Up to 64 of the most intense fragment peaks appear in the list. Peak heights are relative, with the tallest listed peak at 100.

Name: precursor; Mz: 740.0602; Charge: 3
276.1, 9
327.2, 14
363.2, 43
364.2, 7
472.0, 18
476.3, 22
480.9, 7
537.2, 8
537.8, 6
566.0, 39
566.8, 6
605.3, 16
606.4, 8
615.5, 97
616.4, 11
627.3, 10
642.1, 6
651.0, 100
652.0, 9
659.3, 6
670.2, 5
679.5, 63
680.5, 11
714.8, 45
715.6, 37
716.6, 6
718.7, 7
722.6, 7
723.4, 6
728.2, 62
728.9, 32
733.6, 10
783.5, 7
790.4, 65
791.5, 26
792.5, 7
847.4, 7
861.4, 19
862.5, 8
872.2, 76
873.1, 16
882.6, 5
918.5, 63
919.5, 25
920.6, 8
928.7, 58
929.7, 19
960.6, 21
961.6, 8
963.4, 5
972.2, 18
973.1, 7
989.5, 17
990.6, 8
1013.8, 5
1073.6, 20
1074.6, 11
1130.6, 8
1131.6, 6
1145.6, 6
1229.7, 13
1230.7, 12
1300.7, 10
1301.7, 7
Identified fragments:
276.1  y2
363.2  y3
364.2  y3 isotope
476.3  y4
566.0  b9++
605.3  y5
606.4  y5 isotope
615.5  b10++
642.1  b11-H2O++
651.0  b11++
659.3  b4
679.5  b12++
714.8  b13++
790.4  y7
791.5  y7 isotope
847.4  b6
861.4  y8
862.5  y8 isotope
872.2  b16++
918.5  y9
919.5  y9 isotope
928.7  b17++
960.6  b7
961.6  b7 isotope
972.2  b18++
989.5  y10
990.6  y10 isotope
1013.8  b19-H2O++
1073.6  b8
1074.6  b8 isotope
1130.6  b9
1131.6  b9 isotope
1145.6  y12
1229.7  b10
1230.7  b10 isotope
1300.7  b11
1301.7  b11 isotope
Top candidate: [TMT6plex]-GWGESTIIGVAGAGQEISTR, probability 0.99
Monoisotopic mass: 2217.1593 Da | Error: -0.2 ppm | Explained intensity: 74% | Bonds covered: 13 of 19 | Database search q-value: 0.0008

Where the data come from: The sample was sourced from Synechococcus elongatus PCC 7942 = FACHB-805. Sample details: strain: PCC 7942; time: dawn; extract: insoluble pellet fraction. Digest: trypsin. MS2 spectra: CID, acquired on Orbitrap Fusion Lumos. Fragment tolerance: 0.5 m/z.